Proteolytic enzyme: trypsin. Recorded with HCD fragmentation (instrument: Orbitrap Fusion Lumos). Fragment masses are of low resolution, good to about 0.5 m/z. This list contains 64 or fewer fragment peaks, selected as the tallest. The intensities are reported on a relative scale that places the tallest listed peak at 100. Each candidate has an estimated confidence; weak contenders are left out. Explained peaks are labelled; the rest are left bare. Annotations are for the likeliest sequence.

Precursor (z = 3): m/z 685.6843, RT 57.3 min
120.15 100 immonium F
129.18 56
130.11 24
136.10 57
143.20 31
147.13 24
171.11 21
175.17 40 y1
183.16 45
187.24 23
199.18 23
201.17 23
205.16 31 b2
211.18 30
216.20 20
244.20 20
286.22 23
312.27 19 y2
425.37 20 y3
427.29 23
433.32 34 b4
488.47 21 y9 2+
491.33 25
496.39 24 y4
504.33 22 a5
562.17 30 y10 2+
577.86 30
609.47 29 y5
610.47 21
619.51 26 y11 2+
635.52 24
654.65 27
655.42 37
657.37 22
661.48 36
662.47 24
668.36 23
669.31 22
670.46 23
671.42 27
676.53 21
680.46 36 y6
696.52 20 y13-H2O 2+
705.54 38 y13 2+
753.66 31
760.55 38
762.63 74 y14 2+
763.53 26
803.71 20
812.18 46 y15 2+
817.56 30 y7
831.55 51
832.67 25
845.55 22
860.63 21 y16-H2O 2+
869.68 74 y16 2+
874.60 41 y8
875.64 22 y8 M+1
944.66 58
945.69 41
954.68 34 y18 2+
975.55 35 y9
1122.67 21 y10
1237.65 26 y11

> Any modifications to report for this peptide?
Nope.

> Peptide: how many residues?
Residues: 19.

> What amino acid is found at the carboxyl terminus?
The residue is arginine (R).

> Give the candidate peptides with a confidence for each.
{"FGLDVNTADFTGHALALHR": "99%"}

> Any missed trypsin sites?
There are none.

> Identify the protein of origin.
Rab GDP dissociation inhibitor (A0A913XNJ2), residues 184 to 202.